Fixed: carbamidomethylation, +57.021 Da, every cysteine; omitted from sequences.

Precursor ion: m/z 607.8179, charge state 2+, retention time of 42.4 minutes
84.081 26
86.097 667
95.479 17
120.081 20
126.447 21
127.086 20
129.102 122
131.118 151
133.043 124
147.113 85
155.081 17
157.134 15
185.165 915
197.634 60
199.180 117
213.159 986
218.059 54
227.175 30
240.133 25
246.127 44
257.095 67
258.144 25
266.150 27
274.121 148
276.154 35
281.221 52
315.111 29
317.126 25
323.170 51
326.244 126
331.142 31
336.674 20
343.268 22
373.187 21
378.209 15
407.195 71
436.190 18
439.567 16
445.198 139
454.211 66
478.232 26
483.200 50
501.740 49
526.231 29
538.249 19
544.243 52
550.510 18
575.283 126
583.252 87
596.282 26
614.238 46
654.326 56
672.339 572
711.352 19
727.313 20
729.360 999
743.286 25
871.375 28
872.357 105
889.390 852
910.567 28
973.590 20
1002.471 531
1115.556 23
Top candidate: VLLCGPPAMEK [99%]
Formula: C53H91N13O15S2; Explained intensity: 88%; Backbone bonds with an ion: 10 of 10; Protein's organism: Sordaria macrospora; Neutral mass: 1213.621 Da; Stretches of unproven order: none
Fragment annotation:
m/z 84.081: immonium K-NH3
m/z 86.097: immonium L/I
m/z 127.086: internal GP-CO
m/z 129.102: y1-H2O
m/z 133.043: immonium C(cam)
m/z 147.113: y1
m/z 155.081: internal GP
m/z 185.165: a2
m/z 199.180: internal LL-CO
m/z 213.159: b2
m/z 218.059: internal CG
m/z 227.175: internal LL
m/z 246.127: internal LC-CO
m/z 258.144: y2-H2O
m/z 266.150: internal PPA
m/z 274.121: internal LC
m/z 276.154: y2
m/z 315.111: internal CGP
m/z 323.170: internal GPPA
m/z 326.244: b3
m/z 331.142: internal LCG
m/z 336.674: y6++
m/z 407.195: y3
m/z 436.190: y8-H2O++
m/z 445.198: y8++
m/z 478.232: y4
m/z 501.740: y9++
m/z 526.231: internal PPAME
m/z 575.283: y5
m/z 654.326: y6-H2O
m/z 672.339: y6
m/z 711.352: y7-H2O
m/z 729.360: y7
m/z 871.375: y8-H2O
m/z 872.357: y8-NH3
m/z 889.390: y8
m/z 1002.471: y9
m/z 1115.556: y10

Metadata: The sample derives from Sordaria macrospora. Proteogenomics study refining the genome annotation of the model fungus Sordaria macrospora by combining database searches, six-frame translation and de novo peptide sequencing. Wild-type mycelium was grown in different media (BMM, CM, SWG) and for different times (2 to 7 days) to cover developmental and physiological states, including detection of A-to-I RNA editing events. Sample conditions: strain: R19027 (wild type); genotype: wild type; genome: PRJNA391581; material: mycelium; time: 7 days; medium: BMM liquid medium; method: trypsin digestion, pH 8. Proteolysis was carried out with trypsin.